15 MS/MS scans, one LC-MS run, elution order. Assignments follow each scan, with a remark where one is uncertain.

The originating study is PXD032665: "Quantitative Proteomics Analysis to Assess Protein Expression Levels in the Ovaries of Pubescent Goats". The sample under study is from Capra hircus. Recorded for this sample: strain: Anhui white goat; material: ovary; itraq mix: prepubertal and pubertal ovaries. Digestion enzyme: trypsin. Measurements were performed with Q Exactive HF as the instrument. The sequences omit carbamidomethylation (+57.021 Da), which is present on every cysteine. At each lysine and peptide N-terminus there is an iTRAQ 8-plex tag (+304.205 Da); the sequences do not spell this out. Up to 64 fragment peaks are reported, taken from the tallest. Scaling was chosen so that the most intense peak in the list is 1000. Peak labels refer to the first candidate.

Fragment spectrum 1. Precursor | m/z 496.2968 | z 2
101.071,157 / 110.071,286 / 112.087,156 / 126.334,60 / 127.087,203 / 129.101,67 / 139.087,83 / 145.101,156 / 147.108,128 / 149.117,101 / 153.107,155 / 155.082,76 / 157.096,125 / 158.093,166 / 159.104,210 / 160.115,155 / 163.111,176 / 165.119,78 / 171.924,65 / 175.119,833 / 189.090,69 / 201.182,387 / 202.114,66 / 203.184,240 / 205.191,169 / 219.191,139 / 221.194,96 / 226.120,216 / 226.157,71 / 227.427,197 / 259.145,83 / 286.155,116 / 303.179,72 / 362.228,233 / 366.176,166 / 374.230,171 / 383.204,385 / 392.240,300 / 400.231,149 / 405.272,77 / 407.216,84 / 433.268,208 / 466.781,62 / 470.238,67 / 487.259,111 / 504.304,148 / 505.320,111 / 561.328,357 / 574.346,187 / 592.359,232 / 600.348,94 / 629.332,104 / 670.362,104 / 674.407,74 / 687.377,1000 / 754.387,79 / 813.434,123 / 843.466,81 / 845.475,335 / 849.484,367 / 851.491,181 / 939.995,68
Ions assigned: 112.087 [imm R-17] | 158.093 [y1-17] | 175.119 [y1] | 226.120 [internal PAG] | 286.155 [y3-17] | 303.179 [y3] | 383.204 [y4-17] | 392.240 [b1] | 400.231 [y4] | 470.238 [y5-17] | 487.259 [y5] | 505.320 [b2] | 574.346 [b3-18] | 592.359 [b3] | 600.348 [y6]
Suggested sequence: SISPAGR - 0.35 or SLSPAGR - 0.35

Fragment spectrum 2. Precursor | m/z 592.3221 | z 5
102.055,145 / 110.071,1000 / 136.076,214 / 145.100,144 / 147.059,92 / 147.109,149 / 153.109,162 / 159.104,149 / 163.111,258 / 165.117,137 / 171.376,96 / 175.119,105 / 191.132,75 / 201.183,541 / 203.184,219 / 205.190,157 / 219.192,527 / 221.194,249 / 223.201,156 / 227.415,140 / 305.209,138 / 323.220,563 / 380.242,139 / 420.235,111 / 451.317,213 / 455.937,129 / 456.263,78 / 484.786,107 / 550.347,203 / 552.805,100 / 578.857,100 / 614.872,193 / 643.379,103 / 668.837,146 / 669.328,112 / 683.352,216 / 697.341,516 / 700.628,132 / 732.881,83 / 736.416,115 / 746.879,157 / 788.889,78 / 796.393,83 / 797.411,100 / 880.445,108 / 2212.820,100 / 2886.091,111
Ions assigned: -
Suggested sequence: unknown

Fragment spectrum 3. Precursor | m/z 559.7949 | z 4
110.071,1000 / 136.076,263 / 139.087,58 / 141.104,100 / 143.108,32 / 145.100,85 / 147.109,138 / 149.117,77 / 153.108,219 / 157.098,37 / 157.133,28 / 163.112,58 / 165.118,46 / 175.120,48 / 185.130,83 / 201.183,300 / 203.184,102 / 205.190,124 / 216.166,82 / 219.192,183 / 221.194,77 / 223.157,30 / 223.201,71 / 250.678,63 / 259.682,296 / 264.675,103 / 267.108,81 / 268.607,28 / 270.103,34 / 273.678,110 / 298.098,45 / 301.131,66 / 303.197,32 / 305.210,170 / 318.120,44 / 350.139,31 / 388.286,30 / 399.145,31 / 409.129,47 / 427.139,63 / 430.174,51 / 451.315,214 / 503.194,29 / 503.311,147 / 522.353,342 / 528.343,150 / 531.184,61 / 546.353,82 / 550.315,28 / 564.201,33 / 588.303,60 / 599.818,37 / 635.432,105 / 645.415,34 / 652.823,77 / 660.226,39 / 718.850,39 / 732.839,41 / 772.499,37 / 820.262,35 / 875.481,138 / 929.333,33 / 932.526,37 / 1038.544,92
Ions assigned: -
Suggested sequence: none found

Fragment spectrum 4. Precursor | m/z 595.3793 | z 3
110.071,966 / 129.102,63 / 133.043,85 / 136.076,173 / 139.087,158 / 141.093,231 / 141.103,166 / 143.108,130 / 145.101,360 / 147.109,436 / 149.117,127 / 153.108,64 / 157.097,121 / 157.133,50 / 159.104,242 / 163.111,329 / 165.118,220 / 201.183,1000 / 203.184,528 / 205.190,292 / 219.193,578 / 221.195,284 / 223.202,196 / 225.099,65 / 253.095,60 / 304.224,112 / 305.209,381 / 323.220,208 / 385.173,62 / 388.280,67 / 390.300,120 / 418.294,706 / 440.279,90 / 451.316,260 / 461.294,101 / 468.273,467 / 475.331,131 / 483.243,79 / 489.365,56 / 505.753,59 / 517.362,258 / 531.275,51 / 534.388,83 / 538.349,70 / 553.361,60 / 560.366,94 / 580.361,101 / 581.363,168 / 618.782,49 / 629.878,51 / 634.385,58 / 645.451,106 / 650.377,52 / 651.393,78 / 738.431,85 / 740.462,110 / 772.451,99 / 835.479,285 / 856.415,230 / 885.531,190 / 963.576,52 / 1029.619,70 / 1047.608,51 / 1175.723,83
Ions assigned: 305.209 [tag ion] | 390.300 [a1] | 418.294 [b1] | 451.316 [y1] | 475.331 [b3^2] | 489.365 [a2] | 517.362 [b2] | 580.361 [y2] | 634.385 [y6^2] | 651.393 [y3] | 738.431 [y4] | 835.479 [y5]
Suggested sequence: LVKPSAEK - 0.95
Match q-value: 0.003
Residues the ladder does not order: none

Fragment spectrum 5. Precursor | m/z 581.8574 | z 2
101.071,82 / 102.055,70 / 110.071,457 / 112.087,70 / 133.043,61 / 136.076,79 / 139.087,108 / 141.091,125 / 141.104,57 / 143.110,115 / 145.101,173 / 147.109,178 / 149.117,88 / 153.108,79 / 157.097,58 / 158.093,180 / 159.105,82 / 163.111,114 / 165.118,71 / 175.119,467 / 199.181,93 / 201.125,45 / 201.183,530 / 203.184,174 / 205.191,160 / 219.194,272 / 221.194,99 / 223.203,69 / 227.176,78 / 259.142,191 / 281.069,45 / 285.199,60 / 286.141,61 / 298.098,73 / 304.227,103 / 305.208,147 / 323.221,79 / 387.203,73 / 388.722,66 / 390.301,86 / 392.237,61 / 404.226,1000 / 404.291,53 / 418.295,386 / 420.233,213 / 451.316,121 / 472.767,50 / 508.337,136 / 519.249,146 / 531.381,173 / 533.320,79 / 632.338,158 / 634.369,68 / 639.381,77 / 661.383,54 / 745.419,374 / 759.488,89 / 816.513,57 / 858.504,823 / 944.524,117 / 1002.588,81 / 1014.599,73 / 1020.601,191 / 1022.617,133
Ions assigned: -
Suggested sequence: not identified

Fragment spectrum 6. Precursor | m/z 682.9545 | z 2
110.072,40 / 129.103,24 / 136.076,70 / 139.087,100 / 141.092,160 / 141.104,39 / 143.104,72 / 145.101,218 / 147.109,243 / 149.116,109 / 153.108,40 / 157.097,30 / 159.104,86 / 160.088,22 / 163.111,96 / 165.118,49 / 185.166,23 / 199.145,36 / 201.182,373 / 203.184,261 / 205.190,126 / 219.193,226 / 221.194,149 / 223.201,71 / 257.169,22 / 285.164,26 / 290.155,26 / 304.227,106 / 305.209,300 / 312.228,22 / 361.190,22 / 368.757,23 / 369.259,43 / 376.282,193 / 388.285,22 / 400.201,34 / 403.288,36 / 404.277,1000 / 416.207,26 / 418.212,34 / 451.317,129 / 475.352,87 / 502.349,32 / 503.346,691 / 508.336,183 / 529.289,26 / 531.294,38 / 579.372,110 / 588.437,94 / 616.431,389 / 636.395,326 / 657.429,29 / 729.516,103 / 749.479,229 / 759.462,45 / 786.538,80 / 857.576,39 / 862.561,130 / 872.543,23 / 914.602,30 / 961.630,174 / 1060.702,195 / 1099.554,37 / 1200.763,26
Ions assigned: 305.209 [tag ion] | 376.282 [a1] | 404.277 [b1] | 451.317 [y1] | 475.352 [a2] | 503.346 [b2] | 508.336 [y2] | 579.372 [y3] | 588.437 [a3] | 616.431 [b3] | 636.395 [y4] | 729.516 [b4] | 749.479 [y5] | 786.538 [b5] | 857.576 [b6] | 862.561 [y6] | 914.602 [b7] | 961.630 [y7]
Suggested sequence: VVIIGAGK - 0.90
Residues the ladder does not order: none

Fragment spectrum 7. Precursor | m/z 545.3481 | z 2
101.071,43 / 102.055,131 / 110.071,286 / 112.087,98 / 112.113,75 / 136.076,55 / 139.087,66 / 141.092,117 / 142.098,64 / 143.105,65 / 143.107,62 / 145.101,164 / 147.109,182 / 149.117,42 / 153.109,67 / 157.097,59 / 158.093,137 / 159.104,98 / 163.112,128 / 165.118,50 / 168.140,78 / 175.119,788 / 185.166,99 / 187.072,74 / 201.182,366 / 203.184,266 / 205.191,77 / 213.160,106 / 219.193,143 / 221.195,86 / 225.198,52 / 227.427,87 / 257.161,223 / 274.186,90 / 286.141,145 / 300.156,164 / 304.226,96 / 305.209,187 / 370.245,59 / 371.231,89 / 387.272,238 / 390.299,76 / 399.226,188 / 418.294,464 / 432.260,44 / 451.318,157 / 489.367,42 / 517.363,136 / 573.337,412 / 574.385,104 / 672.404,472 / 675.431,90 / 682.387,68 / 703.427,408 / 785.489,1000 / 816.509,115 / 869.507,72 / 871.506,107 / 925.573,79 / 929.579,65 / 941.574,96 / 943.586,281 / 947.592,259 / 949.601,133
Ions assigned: 102.055 [imm E] | 112.087 [imm R-17] | 158.093 [y1-17] | 175.119 [y1] | 257.161 [y2-17] | 274.186 [y2] | 286.141 [internal VGE] | 300.156 [internal GEI] | 305.209 [tag ion] | 370.245 [y3-17] | 387.272 [y3] | 390.299 [a1] | 399.226 [internal VGEI] | 418.294 [b1] | 489.367 [a2] | 517.363 [b2] | 573.337 [y5] | 574.385 [b3] | 672.404 [y6] | 675.431 [a4] | 703.427 [b4] | 816.509 [b5]
Suggested sequence: IVGEIVR - 0.35 or LVGEIVR - 0.35

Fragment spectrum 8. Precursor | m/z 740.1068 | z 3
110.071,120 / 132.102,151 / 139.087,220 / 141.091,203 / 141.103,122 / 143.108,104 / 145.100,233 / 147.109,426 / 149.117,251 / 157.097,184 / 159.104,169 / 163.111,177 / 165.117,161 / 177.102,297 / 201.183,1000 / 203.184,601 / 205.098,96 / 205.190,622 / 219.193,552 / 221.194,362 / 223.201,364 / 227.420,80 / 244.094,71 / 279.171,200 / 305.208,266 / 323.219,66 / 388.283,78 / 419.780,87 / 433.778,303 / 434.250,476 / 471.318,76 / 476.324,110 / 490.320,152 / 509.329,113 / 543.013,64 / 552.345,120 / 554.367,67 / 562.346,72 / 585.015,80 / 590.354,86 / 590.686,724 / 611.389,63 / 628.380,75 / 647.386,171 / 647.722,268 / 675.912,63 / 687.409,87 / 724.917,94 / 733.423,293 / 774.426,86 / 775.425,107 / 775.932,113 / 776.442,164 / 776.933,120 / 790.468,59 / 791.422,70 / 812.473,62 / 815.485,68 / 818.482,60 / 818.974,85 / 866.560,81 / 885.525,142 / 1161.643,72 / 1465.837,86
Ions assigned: 132.102 [y1] | 279.171 [y2] | 305.208 [tag ion] | 433.778 [b2^2] | 434.250 [b1] | 490.320 [b3^2] | 866.560 [b2] | 885.525 [b7^2]
Suggested sequence: EKLKNEDLGFL - 0.70

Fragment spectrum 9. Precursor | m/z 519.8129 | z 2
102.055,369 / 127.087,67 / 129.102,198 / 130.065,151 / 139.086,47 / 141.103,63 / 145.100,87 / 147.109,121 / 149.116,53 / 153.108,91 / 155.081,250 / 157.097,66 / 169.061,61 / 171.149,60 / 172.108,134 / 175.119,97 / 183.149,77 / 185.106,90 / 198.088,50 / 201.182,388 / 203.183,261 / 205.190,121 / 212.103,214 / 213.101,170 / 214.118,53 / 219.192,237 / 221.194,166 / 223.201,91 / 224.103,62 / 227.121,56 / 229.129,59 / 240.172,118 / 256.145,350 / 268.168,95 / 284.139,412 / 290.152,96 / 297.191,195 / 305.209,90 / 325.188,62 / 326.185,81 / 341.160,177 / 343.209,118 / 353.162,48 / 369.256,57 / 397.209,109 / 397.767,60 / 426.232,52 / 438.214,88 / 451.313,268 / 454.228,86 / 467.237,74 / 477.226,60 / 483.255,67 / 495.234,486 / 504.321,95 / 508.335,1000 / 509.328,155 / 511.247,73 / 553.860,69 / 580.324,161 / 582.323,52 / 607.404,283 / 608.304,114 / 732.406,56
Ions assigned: -
Suggested sequence: no peptide assigned

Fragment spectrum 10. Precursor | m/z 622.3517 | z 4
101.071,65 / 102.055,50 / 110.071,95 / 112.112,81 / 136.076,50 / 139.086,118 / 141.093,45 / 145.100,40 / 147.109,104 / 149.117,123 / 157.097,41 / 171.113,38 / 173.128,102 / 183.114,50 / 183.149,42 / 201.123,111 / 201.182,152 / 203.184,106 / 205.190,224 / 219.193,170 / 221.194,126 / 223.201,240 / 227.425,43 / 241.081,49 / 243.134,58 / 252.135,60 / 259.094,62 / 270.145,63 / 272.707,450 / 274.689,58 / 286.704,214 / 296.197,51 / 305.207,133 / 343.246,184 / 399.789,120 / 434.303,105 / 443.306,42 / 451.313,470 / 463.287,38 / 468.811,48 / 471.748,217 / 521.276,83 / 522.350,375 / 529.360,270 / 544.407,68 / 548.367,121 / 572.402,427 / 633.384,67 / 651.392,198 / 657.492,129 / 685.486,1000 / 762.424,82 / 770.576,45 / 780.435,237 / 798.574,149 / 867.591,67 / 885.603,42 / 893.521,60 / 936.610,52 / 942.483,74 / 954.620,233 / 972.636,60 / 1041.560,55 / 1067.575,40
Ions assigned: 101.071 [imm Q] | 110.071 [imm H] | 274.689 [y2^2] | 451.313 [y1] | 471.748 [b6^2] | 521.276 [b7^2] | 548.367 [y2] | 893.521 [y5] | 942.483 [b6] | 1041.560 [b7]
Suggested sequence: THGNLDVPLQVDFPTPK - 0.35

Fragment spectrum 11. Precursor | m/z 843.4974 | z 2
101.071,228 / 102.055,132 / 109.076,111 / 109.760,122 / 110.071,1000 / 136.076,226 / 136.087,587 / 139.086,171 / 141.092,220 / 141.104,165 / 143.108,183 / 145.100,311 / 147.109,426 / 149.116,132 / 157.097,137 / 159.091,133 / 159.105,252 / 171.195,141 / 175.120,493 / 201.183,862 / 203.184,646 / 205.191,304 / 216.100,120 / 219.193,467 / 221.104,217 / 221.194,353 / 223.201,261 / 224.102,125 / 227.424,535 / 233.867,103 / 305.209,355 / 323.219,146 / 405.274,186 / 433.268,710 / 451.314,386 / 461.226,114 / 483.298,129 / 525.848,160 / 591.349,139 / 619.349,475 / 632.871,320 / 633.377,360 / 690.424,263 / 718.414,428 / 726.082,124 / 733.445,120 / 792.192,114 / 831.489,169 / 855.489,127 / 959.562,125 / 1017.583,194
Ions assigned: 101.071 [imm Q] | 102.055 [imm E] | 159.091 [imm W] | 305.209 [tag ion] | 405.274 [a1] | 433.268 [b1] | 451.314 [y1] | 591.349 [a2] | 619.349 [b2] | 690.424 [a3] | 718.414 [b3] | 831.489 [b4] | 855.489 [y4] | 959.562 [b5]
Suggested sequence: QWVIQEFK - 0.80

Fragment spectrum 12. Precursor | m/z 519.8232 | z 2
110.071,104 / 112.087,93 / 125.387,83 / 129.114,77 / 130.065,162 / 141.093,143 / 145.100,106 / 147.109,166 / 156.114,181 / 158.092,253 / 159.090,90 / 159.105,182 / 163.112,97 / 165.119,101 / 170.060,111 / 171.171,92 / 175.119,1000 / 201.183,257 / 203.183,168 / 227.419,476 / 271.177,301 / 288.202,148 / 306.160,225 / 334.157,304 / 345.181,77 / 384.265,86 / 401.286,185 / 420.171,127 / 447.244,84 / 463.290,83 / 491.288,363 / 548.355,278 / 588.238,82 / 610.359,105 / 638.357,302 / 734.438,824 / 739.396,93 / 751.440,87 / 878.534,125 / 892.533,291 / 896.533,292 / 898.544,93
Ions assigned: -
Suggested sequence: unidentified

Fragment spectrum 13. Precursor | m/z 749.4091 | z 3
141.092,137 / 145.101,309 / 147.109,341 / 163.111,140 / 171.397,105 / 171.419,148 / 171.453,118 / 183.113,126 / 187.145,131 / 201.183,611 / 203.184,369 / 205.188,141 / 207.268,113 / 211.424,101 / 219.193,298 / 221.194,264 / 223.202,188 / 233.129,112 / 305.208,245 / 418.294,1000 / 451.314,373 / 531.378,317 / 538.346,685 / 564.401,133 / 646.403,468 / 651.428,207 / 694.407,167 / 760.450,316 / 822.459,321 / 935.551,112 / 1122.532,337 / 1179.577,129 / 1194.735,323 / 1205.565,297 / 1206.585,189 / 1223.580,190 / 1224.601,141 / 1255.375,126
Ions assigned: -
Suggested sequence: not identified

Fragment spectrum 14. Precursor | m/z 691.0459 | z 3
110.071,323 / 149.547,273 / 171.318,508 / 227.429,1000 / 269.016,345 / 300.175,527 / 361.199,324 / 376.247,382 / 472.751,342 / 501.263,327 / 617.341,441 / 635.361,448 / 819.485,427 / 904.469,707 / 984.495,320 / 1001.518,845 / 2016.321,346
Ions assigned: 361.199 [y2] | 376.247 [b1] | 501.263 [y8^2] | 635.361 [b4] | 819.485 [b6] | 904.469 [y7] | 984.495 [y8-17] | 1001.518 [y8]
Suggested sequence: AATSLAPGPPPFGLEWR - 0.90
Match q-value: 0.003
Residues the ladder does not order: A2-S4, L5-A6, P7-P9, P11-E15, W16-R17

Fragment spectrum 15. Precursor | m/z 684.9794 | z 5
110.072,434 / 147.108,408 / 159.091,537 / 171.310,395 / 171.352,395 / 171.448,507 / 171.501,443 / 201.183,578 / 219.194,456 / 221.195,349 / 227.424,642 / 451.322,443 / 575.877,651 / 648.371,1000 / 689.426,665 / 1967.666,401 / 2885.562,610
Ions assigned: -
Suggested sequence: unknown